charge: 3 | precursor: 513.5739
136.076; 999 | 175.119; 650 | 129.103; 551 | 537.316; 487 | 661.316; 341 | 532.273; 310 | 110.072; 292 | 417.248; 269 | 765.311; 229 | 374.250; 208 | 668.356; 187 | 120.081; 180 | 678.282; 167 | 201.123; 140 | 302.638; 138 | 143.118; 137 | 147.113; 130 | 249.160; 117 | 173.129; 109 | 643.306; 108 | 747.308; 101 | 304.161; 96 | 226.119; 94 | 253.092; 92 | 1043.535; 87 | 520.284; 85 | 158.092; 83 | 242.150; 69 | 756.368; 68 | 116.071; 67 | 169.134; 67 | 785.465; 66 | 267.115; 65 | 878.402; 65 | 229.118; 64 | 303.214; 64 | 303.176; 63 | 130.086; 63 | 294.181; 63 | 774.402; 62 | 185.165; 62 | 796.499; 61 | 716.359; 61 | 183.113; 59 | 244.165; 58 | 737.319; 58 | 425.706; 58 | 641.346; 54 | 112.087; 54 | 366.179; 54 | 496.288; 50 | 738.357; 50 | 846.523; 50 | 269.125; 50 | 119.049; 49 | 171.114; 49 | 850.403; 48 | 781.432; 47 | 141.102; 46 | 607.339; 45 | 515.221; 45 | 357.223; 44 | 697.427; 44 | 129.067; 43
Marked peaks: 112.087 Imm-R-NH3, 136.076 Imm-Y, 158.092 y1-NH3+, 173.129 internal-SL-CO, 175.119 y1+, 183.113 internal-SL-H2O, 201.123 internal-SL, 229.118 internal-DL, 304.161 y2+, 417.248 y3+, 515.221 internal-NRED, 532.273 y4+, 643.306 y5-H2O+, 661.316 y5+, 678.282 b5+, 737.319 a6+, 747.308 b6-H2O+, 765.311 b6+, 774.402 y6+, 850.403 a7+, 878.402 b7+
Potential peptides:
1. YNREDSLEDLER | 0.99
Share of listed intensity explained: 48%
Bond coverage: 7 of 11
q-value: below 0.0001
Residues the ladder does not order: Y1-D5

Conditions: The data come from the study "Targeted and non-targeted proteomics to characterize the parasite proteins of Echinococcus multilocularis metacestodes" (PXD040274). The biological material was derived from Echinococcus multilocularis. Experimental condition: material: metacestode vesicle tissue; method: nanoLC C18, Q Exactive, data-dependent label-free. Protease for the digest: trypsin. Dissociation method: HCD.